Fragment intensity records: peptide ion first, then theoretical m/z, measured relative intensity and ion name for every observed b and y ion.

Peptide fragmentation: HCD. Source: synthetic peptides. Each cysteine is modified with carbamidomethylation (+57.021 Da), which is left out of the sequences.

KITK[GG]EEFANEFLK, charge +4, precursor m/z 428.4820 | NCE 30
147.113 95 y1+
204.136 10 y3++
242.186 34 b2+
260.197 100 y2+
293.190 5 b4++
343.234 35 b3+
357.711 8 b5++
407.265 68 y3+
422.232 26 b6++
522.272 11 b12+++
531.285 5 b8++
536.308 42 y4+
585.372 11 b4+
588.306 5 b9++
650.351 69 y5+
714.414 18 b5+
721.388 34 y6+
843.457 34 b6+
868.456 5 y7+
990.525 5 b7+
1061.563 5 b8+

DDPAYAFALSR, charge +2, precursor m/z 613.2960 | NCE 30
175.119 4 y1+
231.061 9 b2+
262.151 9 y2+
328.114 25 b3+
375.235 7 y3+
399.151 26 b4+
414.224 1 y7++
446.272 22 y4+
498.269 100 y9++
562.214 9 b5+
593.341 53 y5+
633.251 8 b6+
664.378 85 y6+
780.320 1 b7+
827.441 96 y7+
898.478 36 y8+
995.531 19 y9+

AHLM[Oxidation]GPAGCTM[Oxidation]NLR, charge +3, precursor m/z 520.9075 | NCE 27
175.119 14 y1+
209.103 18 b2+
263.626 3 b5++
275.144 2 y4++
288.203 10 y2+
312.152 36 b6++
322.187 9 b3+
325.668 25 y5++
347.671 35 b7++
376.181 31 b8++
402.246 30 y3+
405.683 24 y6++
434.194 14 y7++
456.197 1 b9++
469.223 19 b4+
518.239 7 y9++
526.244 90 b5+
546.750 8 y10++
549.281 47 y4+
623.297 2 b6+
650.329 100 y5+
693.802 3 b13++
694.334 56 b7+
751.356 69 b8+
810.360 27 y6+
867.381 49 y7+
911.386 11 b9+
938.418 18 y8+

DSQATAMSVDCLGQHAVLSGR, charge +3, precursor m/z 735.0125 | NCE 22
175.119 3 y1+
331.125 12 b3+
402.162 22 b4+
432.257 3 y4+
462.754 5 y9++
503.210 13 b5+
574.247 10 b6+
599.311 5 y11++
656.825 20 y12++
705.287 9 b7+
706.359 28 y13++
749.875 58 y14++
815.395 80 y15++
850.914 79 y16++
901.438 100 y17++
936.956 71 y18++
1000.986 10 y19++

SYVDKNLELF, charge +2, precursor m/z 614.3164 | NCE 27
166.086 94 y1+
251.103 79 b2+
279.170 73 y2+
350.171 11 b3+
408.213 2 y3+
410.714 3 b7++
465.198 5 b4+
475.235 18 b8++
489.269 3 y8++
531.777 5 b9++
593.293 5 b5+
707.336 10 b6+
763.435 8 y6+
820.420 21 b7+
878.462 32 y7+
949.463 100 b8+
977.530 55 y8+
1062.547 29 b9+

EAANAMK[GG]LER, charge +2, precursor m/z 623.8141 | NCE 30
175.119 28 y1+
201.087 31 b2+
272.124 11 b3+
304.162 30 y2+
386.167 6 b4+
395.716 5 y5++
417.246 53 y3+
431.234 14 y6++
457.204 11 b5+
488.256 15 y7++
523.774 19 y8++
559.293 6 y9++
588.245 2 b6+
659.383 67 y4+
790.424 100 y5+
830.383 2 b7+
861.461 84 y6+
943.467 2 b8+
975.504 64 y7+
1046.541 41 y8+
1117.578 2 y9+

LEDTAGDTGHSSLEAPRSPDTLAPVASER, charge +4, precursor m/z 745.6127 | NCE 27
175.119 3 y1+
243.134 39 b2+
329.680 42 y6++
358.161 11 b3+
365.198 6 y7++
391.194 3 y3+
459.209 5 b4+
462.231 13 y4+
530.246 3 b5+
561.299 7 y5+
658.352 57 y6+
702.294 2 b7+
713.326 5 b21+++
726.370 2 y21+++
729.389 7 y7+
742.829 1 b15++
748.397 7 y14++
760.052 9 y22+++
774.700 1 b23+++
783.915 9 y15++
798.395 3 y23+++
817.402 31 y24+++
841.081 22 y25+++
848.437 5 y16++
874.763 21 y26+++
904.979 3 y17++
913.106 100 y27+++
943.521 3 y9+
948.495 6 y18++
956.120 23 y28+++
992.011 8 y19++
1018.961 3 b20++
1069.485 14 b21++
1089.051 3 y21++
1126.027 9 b22++
1139.575 2 y22++
1161.546 15 b23++
1225.599 1 y24++

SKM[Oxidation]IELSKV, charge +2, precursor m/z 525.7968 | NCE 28
118.086 6 y1+
216.134 100 b2+
246.181 25 y2+
333.213 22 y3+
363.170 18 b3+
418.233 3 y7++
446.297 17 y4+
467.257 19 b8++
476.254 66 b4+
482.281 14 y8++
575.340 26 y5+
605.296 20 b5+
688.424 34 y6+
718.380 31 b6+
805.412 42 b7+
835.459 78 y7+
933.507 7 b8+

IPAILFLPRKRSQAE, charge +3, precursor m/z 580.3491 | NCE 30
148.060 8 y1+
211.144 8 b2+
219.098 2 y2+
282.181 16 b3+
395.265 4 b4+
486.273 2 y8++
616.349 26 y10++
672.891 51 y11++
729.433 59 y12++
764.952 100 y13++
813.478 80 y14++

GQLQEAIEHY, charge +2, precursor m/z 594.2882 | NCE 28
182.081 66 y1+
186.087 100 b2+
299.171 31 b3+
319.140 37 y2+
427.230 6 b4+
445.206 5 y7++
448.183 25 y3+
501.748 14 y8++
561.267 26 y4+
627.310 5 b6+
632.304 42 y5+
761.346 81 y6+
889.405 57 y7+
1002.489 86 y8+
1006.495 17 b9+

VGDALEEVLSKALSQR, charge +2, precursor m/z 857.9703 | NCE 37
157.097 5 b2+
175.119 18 y1+
272.124 58 b3+
303.178 5 y2+
343.161 32 b4+
390.210 21 y3+
456.245 9 b5+
501.309 3 y9++
503.294 16 y4+
565.830 4 y10++
574.331 34 y5+
585.288 6 b6+
630.351 6 y11++
686.893 6 y12++
702.426 26 y6+
714.330 13 b7+
722.412 4 y13++
779.925 3 y14++
789.458 74 y7+
808.436 4 y15++
813.399 3 b8+
902.542 100 y8+
1001.610 56 y9+
1130.653 67 y10+
1212.647 2 b12+
1259.695 79 y11+
1372.779 20 y12+
1443.817 2 y13+
1558.844 2 y14+
1615.865 3 y15+

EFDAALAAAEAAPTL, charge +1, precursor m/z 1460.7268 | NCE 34
233.150 9 y2+
277.118 8 b2+
330.202 51 y3+
392.145 32 b3+
401.239 8 y4+
463.182 42 b4+
534.219 100 b5+
647.304 54 b6+
718.341 74 b7+
789.378 61 b8+
814.430 3 y9+
860.415 32 b9+
989.457 12 b10+
1060.495 4 b11+

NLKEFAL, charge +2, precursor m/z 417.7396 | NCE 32
132.102 100 y1+
203.139 17 y2+
228.134 13 b2+
350.207 2 y3+
356.229 5 b3+
485.272 25 b4+
607.345 28 y5+
632.340 28 b5+
703.377 12 b6+
720.429 4 y6+